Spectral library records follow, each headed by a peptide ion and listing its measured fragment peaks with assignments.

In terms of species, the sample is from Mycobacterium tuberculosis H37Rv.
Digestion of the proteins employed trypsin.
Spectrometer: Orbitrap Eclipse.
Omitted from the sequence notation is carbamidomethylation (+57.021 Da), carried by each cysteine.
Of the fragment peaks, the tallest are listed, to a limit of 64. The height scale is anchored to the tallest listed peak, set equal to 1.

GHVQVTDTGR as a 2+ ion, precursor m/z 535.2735
112.766  0.04 / 122.071  0.04 / 129.103  0.05 / 149.045  0.05 / 160.108  0.05
160.122  0.05 / 165.069  0.21 / 167.093  0.19 a2+ / 171.149  0.39 / 173.128  0.16
175.119  0.15 y1+ / 178.061  0.14 / 181.656  0.10 / 181.672  0.06 / 195.088  1.00 b2+
199.144  0.15 / 201.122  0.06 / 221.085  0.05 / 259.075  0.06 / 275.795  0.05
276.103  0.16 / 282.182  0.16 / 294.157  0.28 b3+ / 300.192  0.10 / 333.189  0.36 y3+
422.217  0.09 b4+ / 428.266  0.06 / 431.698  0.06 / 436.225  0.13 / 476.756  0.09
486.220  0.09 / 492.262  0.11 / 502.741  0.12 / 503.739  0.13 / 506.761  0.08 y9++
517.757  0.18 / 518.212  0.08 / 549.267  0.15 y5+ / 584.292  0.18 / 607.289  0.10
644.336  0.13 / 648.332  0.22 y6+ / 671.324  0.76 / 708.334  0.26 / 731.369  0.25
758.384  0.07 y7-H2O+ / 759.360  0.18 y7-NH3+ / 770.394  0.31 / 776.391  0.61 y7+ / 795.368  0.43
871.440  0.89 / 875.460  0.71 y8+
Match confidence: 0.99

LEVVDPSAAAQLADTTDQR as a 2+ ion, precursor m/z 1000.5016
133.065  0.07 / 136.075  0.08 / 171.149  0.08 internal VV-CO / 175.119  0.05 y1+ / 181.655  0.12
181.674  0.05 / 185.092  0.05 internal PS / 199.145  0.06 internal VV / 203.103  0.04 internal TT / 215.139  0.29 a2+
226.155  0.04 / 229.118  0.03 internal EV / 238.119  0.06 internal PSA-H2O / 243.134  1.00 b2+ / 243.162  0.06
244.166  0.11 / 256.129  0.06 internal PSA / 286.151  0.04 y2-NH3+ / 303.178  0.50 y2+ / 314.172  0.19 internal VVD
327.168  0.07 internal PSAA / 328.188  0.06 internal EVV / 342.203  0.59 b3+ / 353.143  0.03 / 358.164  0.05
370.210  0.03 / 380.195  0.04 / 398.203  0.06 internal PSAAA / 413.280  0.07 a4+ / 418.206  0.03 y3+
441.273  0.03 b4+ / 442.200  0.04 / 457.231  0.07 / 513.233  0.04 / 519.256  0.06 y4+
526.267  0.04 internal PSAAAQ / 538.295  0.04 / 556.296  0.10 b5+ / 569.301  0.04 / 620.303  0.38 y5+
640.339  0.04 / 714.347  0.07 y14-NH3++ / 722.860  0.14 y14++ / 723.357  0.19 y14++ 13C / 735.329  0.20 y6+
740.356  0.04 / 771.379  0.04 / 806.366  0.33 y7+ / 825.412  0.04 / 919.451  0.26 y8+
936.162  0.03 / 973.479  0.04 / 1030.491  0.06 y9-NH3+ / 1047.509  0.19 y9+ / 1118.549  0.39 y10+
1142.531  0.05 / 1189.582  0.33 y11+ / 1191.569  0.04 / 1260.622  0.16 y12+ / 1347.659  0.10 y13+
1444.706  0.66 y14+ / 1559.738  0.08 y15+ / 1560.738  0.11 y15+ 13C / 1659.839  0.04
Match confidence: 0.99

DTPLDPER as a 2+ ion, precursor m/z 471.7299
110.071  0.03 / 112.075  0.02 / 126.055  0.07 / 129.066  0.02 / 129.102  0.05
130.086  0.02 / 136.076  0.03 / 142.110  0.03 / 143.118  0.03 / 144.065  0.19
147.112  0.02 / 157.109  0.02 y1-H2O+ / 158.092  0.03 y1-NH3+ / 171.077  0.03 / 173.129  0.03
175.119  0.29 y1+ / 178.054  0.03 / 181.096  0.02 / 181.664  0.03 / 183.149  0.28 internal PL-CO
185.130  0.02 / 189.087  0.22 a2+ / 196.144  0.03 / 197.129  0.03 / 210.027  0.02
211.144  0.08 internal PL / 214.156  0.02 / 217.082  0.05 b2+ / 226.120  0.02 / 236.000  0.06
266.958  0.02 / 268.130  0.03 / 271.177  0.03 / 272.172  0.07 / 283.058  0.02
296.183  0.05 / 326.172  0.13 internal PLD / 335.999  0.02 / 337.000  0.04 / 363.694  0.33 y6++
363.793  0.02 / 368.149  0.05 / 383.205  0.03 y3-H2O+ / 384.189  0.07 y3-NH3+ / 401.216  1.00 y3+
410.002  0.03 / 428.023  0.07 / 446.277  0.03 / 454.240  0.04 / 455.119  0.02
463.776  0.08 / 475.263  0.04 / 498.307  0.04 / 516.243  0.31 y4+ / 588.345  0.06
599.349  0.03 / 629.328  0.31 y5+ / 639.308  0.02 / 670.409  0.02 / 674.385  0.04
701.433  0.05 / 702.422  0.04 / 726.380  0.42 y6+ / 787.476  0.02
Match confidence: 0.99